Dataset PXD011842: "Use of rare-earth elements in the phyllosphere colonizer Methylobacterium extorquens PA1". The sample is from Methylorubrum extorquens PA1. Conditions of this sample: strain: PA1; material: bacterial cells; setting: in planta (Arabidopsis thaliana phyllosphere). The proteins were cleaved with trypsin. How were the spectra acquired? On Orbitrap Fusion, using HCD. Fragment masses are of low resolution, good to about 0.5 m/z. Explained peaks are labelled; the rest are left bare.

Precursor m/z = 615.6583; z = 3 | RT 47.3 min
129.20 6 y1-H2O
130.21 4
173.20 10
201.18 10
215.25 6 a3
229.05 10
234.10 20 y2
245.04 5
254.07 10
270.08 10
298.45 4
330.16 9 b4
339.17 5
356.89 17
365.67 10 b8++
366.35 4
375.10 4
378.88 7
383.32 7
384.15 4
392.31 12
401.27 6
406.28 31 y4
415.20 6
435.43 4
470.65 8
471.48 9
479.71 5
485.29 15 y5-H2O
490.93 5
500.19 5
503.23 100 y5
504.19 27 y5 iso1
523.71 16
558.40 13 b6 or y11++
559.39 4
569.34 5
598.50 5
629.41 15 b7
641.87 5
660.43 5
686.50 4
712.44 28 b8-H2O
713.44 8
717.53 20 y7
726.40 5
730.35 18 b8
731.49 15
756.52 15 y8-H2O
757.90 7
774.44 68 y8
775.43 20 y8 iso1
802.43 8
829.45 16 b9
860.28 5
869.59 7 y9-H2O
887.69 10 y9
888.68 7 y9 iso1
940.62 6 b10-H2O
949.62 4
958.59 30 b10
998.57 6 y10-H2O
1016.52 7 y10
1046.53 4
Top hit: GGKSEVATVELGTLPGDSK
ID confidence: 0.99
Other possibilities: none
Calculated monoisotopic mass: 1843.9527 Da | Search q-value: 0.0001 | Precursor neutral mass: 1843.953 Da